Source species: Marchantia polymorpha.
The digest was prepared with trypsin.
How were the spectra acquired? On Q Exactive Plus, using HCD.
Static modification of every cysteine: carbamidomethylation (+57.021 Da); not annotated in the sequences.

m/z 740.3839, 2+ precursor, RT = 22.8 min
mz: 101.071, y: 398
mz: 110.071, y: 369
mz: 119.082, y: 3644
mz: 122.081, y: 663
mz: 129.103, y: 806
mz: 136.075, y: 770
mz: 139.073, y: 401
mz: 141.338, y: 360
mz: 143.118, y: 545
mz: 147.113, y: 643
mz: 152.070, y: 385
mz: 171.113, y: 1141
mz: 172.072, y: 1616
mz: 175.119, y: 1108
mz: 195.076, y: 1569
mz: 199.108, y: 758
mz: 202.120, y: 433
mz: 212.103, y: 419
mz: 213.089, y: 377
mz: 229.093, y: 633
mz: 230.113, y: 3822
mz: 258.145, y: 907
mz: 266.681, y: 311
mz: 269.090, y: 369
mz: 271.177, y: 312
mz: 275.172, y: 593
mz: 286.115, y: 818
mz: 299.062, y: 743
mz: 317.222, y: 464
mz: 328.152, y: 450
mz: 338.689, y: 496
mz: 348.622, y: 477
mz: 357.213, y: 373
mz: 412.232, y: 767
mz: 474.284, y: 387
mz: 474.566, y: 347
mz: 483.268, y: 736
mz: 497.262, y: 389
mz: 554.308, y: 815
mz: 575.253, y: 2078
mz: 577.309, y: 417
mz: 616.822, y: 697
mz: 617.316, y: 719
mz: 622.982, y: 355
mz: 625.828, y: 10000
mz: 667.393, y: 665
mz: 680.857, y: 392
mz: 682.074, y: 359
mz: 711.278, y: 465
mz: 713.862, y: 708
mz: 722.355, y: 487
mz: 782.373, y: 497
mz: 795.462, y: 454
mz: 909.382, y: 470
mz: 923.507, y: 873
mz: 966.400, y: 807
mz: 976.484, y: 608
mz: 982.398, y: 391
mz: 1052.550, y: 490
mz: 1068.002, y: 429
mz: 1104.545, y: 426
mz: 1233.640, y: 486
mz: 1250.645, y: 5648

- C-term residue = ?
  Lysine, i.e. K.

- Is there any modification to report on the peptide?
  No reportable modification.

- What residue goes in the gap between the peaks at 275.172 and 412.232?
  The gap is 137.060, which matches histidine (H), residue mass 137.059.

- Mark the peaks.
  y1 +K = 147.113 | y2 +Q = 275.172 | y3 +H = 412.232 | y4 +A = 483.268 | y5 +A = 554.308 | y6 +L = 667.393 | y8 +QQ = 923.507 | y9 +E = 1052.550 | y10++ +T = 577.309 | y11 +P = 1250.645 | y11++ = 625.828 | b2 +TQ = 230.113 | y1-H2O = 129.103 | y2-NH3 = 258.145 | y11-H2O++ = 616.822 | y11-NH3++ = 617.316 | y12-H2O++ = 680.857 | b2-H2O = 212.103 | b2-NH3 = 213.089 | a2 = 202.120 | int PT-CO = 171.113 | int PT = 199.108 | int PTE = 328.152 | Q immonium = 101.071 | H immonium = 110.071

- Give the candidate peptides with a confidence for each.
  TQPTEQQLAAHQK [0.99]

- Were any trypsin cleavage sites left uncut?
  No missed sites.